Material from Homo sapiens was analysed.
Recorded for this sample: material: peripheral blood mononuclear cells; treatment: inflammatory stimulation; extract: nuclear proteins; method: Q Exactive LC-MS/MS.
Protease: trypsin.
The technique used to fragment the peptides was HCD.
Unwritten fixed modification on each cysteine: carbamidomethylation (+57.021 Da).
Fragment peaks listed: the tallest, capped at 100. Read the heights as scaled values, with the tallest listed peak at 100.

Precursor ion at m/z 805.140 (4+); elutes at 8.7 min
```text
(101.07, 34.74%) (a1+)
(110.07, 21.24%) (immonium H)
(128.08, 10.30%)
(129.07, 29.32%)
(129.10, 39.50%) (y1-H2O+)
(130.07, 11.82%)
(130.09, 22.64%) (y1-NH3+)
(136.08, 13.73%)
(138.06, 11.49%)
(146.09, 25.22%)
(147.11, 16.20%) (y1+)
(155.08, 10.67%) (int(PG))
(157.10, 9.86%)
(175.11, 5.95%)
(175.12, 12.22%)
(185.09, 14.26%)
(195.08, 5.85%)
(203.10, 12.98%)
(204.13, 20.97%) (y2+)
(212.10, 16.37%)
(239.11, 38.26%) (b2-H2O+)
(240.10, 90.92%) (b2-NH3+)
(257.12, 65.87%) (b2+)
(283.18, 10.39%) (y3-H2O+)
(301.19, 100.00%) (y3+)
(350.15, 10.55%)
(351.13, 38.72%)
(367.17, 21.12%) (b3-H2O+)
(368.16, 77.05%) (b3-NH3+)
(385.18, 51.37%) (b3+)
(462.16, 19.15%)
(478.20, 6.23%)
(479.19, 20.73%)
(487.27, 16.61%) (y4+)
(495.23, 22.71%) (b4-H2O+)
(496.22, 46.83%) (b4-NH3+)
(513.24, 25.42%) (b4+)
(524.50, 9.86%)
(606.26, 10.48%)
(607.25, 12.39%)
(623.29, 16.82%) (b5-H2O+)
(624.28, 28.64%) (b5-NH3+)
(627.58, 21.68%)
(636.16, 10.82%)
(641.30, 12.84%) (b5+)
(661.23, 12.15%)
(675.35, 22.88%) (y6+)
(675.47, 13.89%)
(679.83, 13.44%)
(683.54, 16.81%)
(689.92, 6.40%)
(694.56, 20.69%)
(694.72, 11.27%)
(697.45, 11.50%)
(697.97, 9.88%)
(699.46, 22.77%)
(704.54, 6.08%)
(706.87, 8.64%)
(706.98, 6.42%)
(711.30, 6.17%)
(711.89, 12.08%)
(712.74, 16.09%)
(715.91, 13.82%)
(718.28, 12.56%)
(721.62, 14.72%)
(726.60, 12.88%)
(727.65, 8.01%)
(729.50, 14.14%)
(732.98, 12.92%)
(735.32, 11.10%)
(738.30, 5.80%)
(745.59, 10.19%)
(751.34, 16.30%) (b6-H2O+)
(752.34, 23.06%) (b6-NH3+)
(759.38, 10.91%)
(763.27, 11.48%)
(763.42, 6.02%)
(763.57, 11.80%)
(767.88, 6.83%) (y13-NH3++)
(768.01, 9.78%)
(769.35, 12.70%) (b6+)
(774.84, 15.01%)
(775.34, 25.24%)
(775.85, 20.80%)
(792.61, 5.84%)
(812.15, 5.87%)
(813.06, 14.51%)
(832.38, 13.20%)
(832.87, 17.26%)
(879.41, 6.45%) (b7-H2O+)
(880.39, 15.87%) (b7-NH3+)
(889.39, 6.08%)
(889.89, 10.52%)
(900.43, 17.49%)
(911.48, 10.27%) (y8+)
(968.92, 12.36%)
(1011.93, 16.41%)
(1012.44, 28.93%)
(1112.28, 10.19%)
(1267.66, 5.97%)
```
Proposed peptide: QQQQQQQQQQQQQQQQQQHVTSWPGK picked at isotope +1 - probable, 85%
Modified residues: none; Chemical formula: C132H206N48O47; Monoisotopic mass: 3215.5205 Da; Explained intensity: 49%; Protein's organism: Homo sapiens; Neutral mass: 3216.531 Da (M+1 peak)